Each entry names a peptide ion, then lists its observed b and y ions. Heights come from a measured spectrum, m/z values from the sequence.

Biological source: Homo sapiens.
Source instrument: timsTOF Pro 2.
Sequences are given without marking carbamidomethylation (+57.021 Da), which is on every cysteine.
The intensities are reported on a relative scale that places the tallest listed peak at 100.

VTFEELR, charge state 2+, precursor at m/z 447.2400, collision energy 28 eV
794.404 [50%] "y6"
693.357 [100%] "y5"
546.288 [59%] "y4"
417.246 [18%] "y3"
288.203 [18%] "y2"

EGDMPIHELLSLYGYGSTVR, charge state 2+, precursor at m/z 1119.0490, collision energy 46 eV
1102.553 [19%] "y10"
1015.521 [37%] "y9"
780.334 [100%] "b7"
739.373 [52%] "y7"
643.276 [61%] "b6"
530.192 [48%] "b5"
519.289 [20%] "y5"
274.187 [48%] "y2"

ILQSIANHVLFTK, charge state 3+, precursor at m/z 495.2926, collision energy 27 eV
1129.636 [12%] "y10"
1042.604 [27%] "y9"
929.520 [95%] "y8"
858.483 [37%] "y7"
744.440 [46%] "y6"
685.893 [28%] "y12++"
629.351 [96%] "y11++"
607.381 [56%] "y5"
565.322 [59%] "y10++"
521.806 [62%] "y9++"
508.313 [100%] "y4"
465.264 [81%] "y8++"
439.248 [26%] "b8++"
429.745 [59%] "y7++"
395.229 [35%] "y3"
372.724 [56%] "y6++"
355.234 [12%] "b3"
248.160 [46%] "y2"

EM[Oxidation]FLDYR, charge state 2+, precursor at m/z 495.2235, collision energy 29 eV
713.362 [23%] "y5"
566.293 [41%] "y4"
537.238 [5%] "b4"
453.209 [32%] "y3"
424.154 [2%] "b3"
338.182 [100%] "y2"
277.085 [9%] "b2"

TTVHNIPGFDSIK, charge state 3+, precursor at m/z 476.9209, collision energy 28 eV
990.525 [65%] "y9"
820.431 [31%] "b8"
763.410 [33%] "b7"
763.398 [37%] "y7"
666.357 [15%] "b6"
666.346 [100%] "y6"
609.324 [56%] "y5"
564.296 [60%] "y10++"
553.273 [85%] "b5"
462.256 [61%] "y4"
439.230 [63%] "b4"
382.208 [72%] "b7++"
382.203 [59%] "y7++"
347.229 [64%] "y3"

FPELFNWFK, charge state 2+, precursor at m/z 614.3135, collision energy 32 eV
1081.514 [46%] "b8"
1080.551 [43%] "y8"
983.499 [68%] "y7"
934.446 [32%] "b7"
854.456 [52%] "y6"
748.366 [9%] "b6"
741.372 [100%] "y5"
634.324 [35%] "b5"
594.303 [49%] "y4"
487.255 [45%] "b4"
480.261 [77%] "y3"
374.171 [54%] "b3"
294.181 [35%] "y2"
245.128 [40%] "b2"

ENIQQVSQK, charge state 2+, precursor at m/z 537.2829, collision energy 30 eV
944.516 [41%] "y8"
830.473 [56%] "y7"
717.389 [100%] "y6"
712.362 [9%] "b6"
613.294 [37%] "b5"
589.330 [40%] "y5"
485.235 [19%] "b4"
461.272 [61%] "y4"
362.203 [89%] "y3"
357.177 [40%] "b3"
275.171 [36%] "y2"
244.093 [82%] "b2"

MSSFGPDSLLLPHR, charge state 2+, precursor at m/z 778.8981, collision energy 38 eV
1338.716 [17%] "y12"
1148.566 [42%] "b11"
1104.616 [54%] "y10"
950.542 [9%] "y8"
922.398 [25%] "b9"
835.515 [30%] "y7"
748.483 [9%] "y6"
635.399 [9%] "y5"
522.315 [61%] "y4"
510.202 [65%] "b5"
453.180 [9%] "b4"
409.231 [100%] "y3"

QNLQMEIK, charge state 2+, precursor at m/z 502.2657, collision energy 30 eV
761.423 [46%] "y6"
648.339 [69%] "y5"
615.292 [52%] "b5"
520.280 [34%] "y4"
484.251 [8%] "b4"
389.239 [42%] "y3"
356.193 [33%] "b3"
260.197 [100%] "y2"
243.109 [26%] "b2"

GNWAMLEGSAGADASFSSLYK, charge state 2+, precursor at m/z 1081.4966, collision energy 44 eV
1489.681 [31%] "y15"
1360.638 [8%] "y14"
1303.616 [21%] "y13"
1145.547 [10%] "y11"
1088.526 [100%] "y10"
1074.467 [39%] "b11"
1017.489 [46%] "y9"
1017.446 [17%] "b10"
946.409 [17%] "b9"
902.462 [8%] "y8"
859.377 [9%] "b8"
831.425 [36%] "y7"
802.355 [32%] "b7"
744.393 [17%] "y6"
673.313 [61%] "b6"
597.324 [8%] "y5"
560.229 [45%] "b5"
429.188 [18%] "b4"
423.260 [31%] "y3"
358.151 [40%] "b3"
310.176 [27%] "y2"

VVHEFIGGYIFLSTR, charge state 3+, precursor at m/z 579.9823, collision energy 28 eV
1013.541 [5%] "y9"
1002.504 [11%] "b9"
899.499 [11%] "y7"
839.441 [19%] "b8"
736.435 [22%] "y6"
725.398 [22%] "b6"
688.374 [26%] "b12++"
631.832 [12%] "b11++"
623.351 [100%] "y5"
612.314 [26%] "b5"
507.274 [11%] "y9++"
501.756 [24%] "b9++"
476.283 [38%] "y4"
465.246 [22%] "b4"
420.224 [42%] "b8++"
363.203 [7%] "b6++"
363.199 [61%] "y3"
336.203 [20%] "b3"
312.179 [23%] "y5++"

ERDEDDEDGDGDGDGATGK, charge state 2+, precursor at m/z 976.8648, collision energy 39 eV
1193.455 [34%] "y13"
1176.392 [15%] "b10"
1004.344 [14%] "b8"
949.386 [58%] "y11"
777.337 [31%] "y9"
760.274 [84%] "b6"
645.247 [100%] "b5"
605.289 [28%] "y7"
548.267 [32%] "y6"
433.241 [14%] "y5"
401.178 [27%] "b3"
305.182 [100%] "y3"

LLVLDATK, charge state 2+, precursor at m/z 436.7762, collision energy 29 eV
759.461 [43%] "y7"
646.377 [98%] "y6"
547.309 [100%] "y5"
434.225 [48%] "y4"
326.244 [16%] "b3"
319.198 [29%] "y3"
248.160 [73%] "y2"
227.175 [16%] "b2"